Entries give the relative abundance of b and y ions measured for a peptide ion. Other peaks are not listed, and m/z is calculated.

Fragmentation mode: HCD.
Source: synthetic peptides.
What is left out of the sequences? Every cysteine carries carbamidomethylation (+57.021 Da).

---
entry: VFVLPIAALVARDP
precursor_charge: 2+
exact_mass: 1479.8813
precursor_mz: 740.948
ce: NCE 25
mass: [116.071, 231.098, 247.144, 346.213, 387.199, 458.236, 459.297, 463.277, 511.803, 556.349, 557.304, 568.345, 669.433, 670.388, 683.416, 811.508, 812.462, 924.592, 925.547, 1022.599, 1135.683, 1234.752, 1250.798, 1365.825]
rel_int: [4, 4, 44, 77, 4, 7, 17, 3, 28, 35, 4, 11, 2, 6, 2, 3, 9, 2, 86, 100, 11, 7, 2, 1]
annotation: ["y1+", "y2+", "b2+", "b3+", "y3+", "y4+", "b4+", "y9++", "y10++", "b5+", "y5+", "y11++", "b6+", "y6+", "b13++", "b8+", "y8+", "b9+", "y9+", "y10+", "y11+", "y12+", "b12+", "b13+"]

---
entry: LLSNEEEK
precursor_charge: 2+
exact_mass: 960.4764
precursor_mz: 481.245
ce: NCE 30
mass: [147.113, 227.175, 276.155, 314.207, 368.161, 405.198, 424.703, 534.241, 648.284, 735.316, 848.400]
rel_int: [3, 15, 6, 1, 1, 3, 1, 4, 6, 100, 24]
annotation: ["y1+", "b2+", "y2+", "b3+", "y6++", "y3+", "y7++", "y4+", "y5+", "y6+", "y7+"]

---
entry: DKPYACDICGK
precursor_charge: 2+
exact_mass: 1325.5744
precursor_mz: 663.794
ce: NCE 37
mass: [147.113, 204.134, 244.129, 341.182, 364.165, 376.657, 477.249, 504.245, 542.234, 592.276, 606.281, 752.307, 823.344, 850.340, 986.407, 1083.460]
rel_int: [12, 31, 14, 3, 100, 1, 35, 1, 22, 20, 2, 37, 75, 3, 43, 46]
annotation: ["y1+", "y2+", "b2+", "b3+", "y3+", "y6++", "y4+", "b4+", "y9++", "y5+", "y10++", "y6+", "y7+", "b7+", "y8+", "y9+"]

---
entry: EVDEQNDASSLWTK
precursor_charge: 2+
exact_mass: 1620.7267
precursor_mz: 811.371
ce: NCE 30
mass: [147.113, 229.118, 248.160, 344.145, 434.240, 473.188, 547.324, 634.356, 639.802, 721.388, 792.425, 907.452, 1021.495, 1149.553, 1278.596, 1393.623]
rel_int: [50, 49, 96, 28, 96, 12, 25, 51, 15, 81, 62, 61, 100, 40, 25, 43]
annotation: ["y1+", "b2+", "y2+", "b3+", "y3+", "b4+", "y4+", "y5+", "y11++", "y6+", "y7+", "y8+", "y9+", "y10+", "y11+", "y12+"]

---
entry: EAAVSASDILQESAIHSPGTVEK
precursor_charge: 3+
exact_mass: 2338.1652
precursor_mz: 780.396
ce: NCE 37
mass: [147.113, 201.087, 272.124, 276.155, 359.193, 371.193, 375.224, 427.722, 458.225, 476.271, 529.262, 533.293, 563.299, 616.294, 627.820, 630.346, 691.849, 717.378, 748.391, 804.933, 844.405, 854.437, 905.963, 932.458, 941.481, 967.521, 984.997, 1034.531, 1038.558, 1125.590, 1254.632, 1382.691, 1495.775, 1723.886]
rel_int: [17, 84, 79, 16, 12, 13, 12, 3, 3, 5, 7, 9, 4, 2, 3, 100, 7, 57, 10, 2, 5, 42, 3, 3, 3, 14, 4, 3, 11, 28, 29, 13, 13, 2]
annotation: ["y1+", "b2+", "b3+", "y2+", "y7++", "b4+", "y3+", "y8++", "b5+", "y4+", "b6+", "y5+", "y11++", "b7+", "y12++", "y6+", "y13++", "y7+", "y14++", "y15++", "b9+", "y8+", "y17++", "b19++", "y18++", "y9+", "y19++", "y20++", "y10+", "y11+", "y12+", "y13+", "y14+", "y16+"]